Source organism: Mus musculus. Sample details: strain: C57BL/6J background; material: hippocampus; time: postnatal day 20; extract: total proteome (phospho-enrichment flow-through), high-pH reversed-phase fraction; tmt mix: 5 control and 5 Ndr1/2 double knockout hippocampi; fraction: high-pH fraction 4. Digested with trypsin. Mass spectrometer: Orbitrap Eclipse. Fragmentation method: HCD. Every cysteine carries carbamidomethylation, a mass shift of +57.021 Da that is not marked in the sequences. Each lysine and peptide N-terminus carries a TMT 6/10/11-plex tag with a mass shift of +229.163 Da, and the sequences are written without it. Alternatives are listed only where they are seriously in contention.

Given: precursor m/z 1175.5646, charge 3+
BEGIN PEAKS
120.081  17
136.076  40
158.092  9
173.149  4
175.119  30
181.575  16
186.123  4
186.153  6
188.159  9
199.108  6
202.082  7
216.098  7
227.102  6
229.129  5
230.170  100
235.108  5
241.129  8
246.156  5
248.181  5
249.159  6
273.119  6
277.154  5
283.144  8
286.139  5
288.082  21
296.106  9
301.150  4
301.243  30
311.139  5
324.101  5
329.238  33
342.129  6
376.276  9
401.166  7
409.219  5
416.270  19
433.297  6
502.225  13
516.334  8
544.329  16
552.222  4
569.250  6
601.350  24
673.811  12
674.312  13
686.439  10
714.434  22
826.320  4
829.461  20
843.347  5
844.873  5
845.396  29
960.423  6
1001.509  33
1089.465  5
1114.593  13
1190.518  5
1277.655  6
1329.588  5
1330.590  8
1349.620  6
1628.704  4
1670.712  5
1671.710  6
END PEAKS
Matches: {"VSQGLN[+0.9840]GDLYFSNVLPEDTREDYICYAR": "99%"}
Modified residues: deamidation on N6
Explained intensity: 88%
Bond coverage: 17 of 27
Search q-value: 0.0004
Precursor neutral mass: 3523.672 Da
Assigned peaks: 230.170 -> intact tag | 136.076 -> imm. Y | 329.238 -> b1 | 1001.509 -> b8 | 301.243 -> a1 | 175.119 -> y1 | 845.396 -> y6 | 601.350 -> b4 | 714.434 -> b5 | 288.082 -> internal N[+0.9840]GD | 829.461 -> b6 | 416.270 -> b2 | 120.081 -> imm. F | 544.329 -> b3 | 1114.593 -> b9 | 674.312 -> y10(2+)+i | 502.225 -> internal EDTR | 673.811 -> y10(2+) | 686.439 -> a5 | 296.106 -> internal CY-CO | 158.092 -> y1-NH3 | 516.334 -> a3 | 1330.590 -> y10-NH3+i | 283.144 -> internal YF-CO | 216.098 -> internal SQ | 202.082 -> internal SN | 401.166 -> internal LN[+0.9840]GD | 1277.655 -> b10 | 249.159 -> internal LY-CO | 342.129 -> internal PED | 960.423 -> y7 | 273.119 -> internal SQG | 227.102 -> internal PE | 569.250 -> y4 | 1671.710 -> y13-NH3+i | 199.108 -> internal PE-CO | 409.219 -> y3 | 1329.588 -> y10-NH3 | 235.108 -> internal FS | 277.154 -> internal LY | 229.129 -> y2-NH3 | 246.156 -> y2 | 324.101 -> internal CY | 1089.465 -> y8 | 311.139 -> internal YF | 1670.712 -> y13-NH3 | 286.139 -> internal GLN[+0.9840] | 301.150 -> internal SNV | 552.222 -> y4-NH3